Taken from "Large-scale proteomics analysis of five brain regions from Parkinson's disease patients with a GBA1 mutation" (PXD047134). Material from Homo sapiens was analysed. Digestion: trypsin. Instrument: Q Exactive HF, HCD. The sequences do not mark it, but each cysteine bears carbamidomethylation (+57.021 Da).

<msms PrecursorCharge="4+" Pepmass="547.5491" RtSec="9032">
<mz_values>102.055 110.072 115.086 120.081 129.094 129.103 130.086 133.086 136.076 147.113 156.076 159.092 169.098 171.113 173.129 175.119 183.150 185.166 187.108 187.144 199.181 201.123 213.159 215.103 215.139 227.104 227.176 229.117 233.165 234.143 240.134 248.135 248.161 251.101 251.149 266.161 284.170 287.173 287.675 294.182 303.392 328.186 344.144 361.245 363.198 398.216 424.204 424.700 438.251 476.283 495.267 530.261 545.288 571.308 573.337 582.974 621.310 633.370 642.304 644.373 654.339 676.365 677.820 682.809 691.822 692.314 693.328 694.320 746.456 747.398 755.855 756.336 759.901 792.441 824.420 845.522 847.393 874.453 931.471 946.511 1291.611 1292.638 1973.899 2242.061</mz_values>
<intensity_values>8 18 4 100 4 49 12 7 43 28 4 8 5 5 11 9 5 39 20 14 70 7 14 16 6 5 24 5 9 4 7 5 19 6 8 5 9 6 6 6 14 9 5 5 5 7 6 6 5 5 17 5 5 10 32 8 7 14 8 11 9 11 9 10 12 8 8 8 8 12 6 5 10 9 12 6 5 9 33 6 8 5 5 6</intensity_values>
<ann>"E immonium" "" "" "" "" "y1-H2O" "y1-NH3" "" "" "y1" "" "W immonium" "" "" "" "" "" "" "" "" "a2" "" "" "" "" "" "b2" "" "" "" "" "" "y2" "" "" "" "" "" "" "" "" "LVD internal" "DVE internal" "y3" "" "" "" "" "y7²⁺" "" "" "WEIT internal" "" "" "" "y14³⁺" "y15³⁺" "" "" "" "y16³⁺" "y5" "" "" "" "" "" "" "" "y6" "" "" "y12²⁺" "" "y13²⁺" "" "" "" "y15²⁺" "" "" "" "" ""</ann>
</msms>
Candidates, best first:
- ILVDVEKVDWDKAWEITK (0.99)
PTMs: none
Molecular formula: C102H159N23O30
Theoretical neutral mass: 2186.1623 Da
Mass error: +2.3 ppm
Matched intensity: 34%
Backbone bonds with an ion: 11 of 17
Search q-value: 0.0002
Taxon: Homo sapiens
Observed mass: 2186.167 Da
Order taken from the database: K7-D11, W14-E15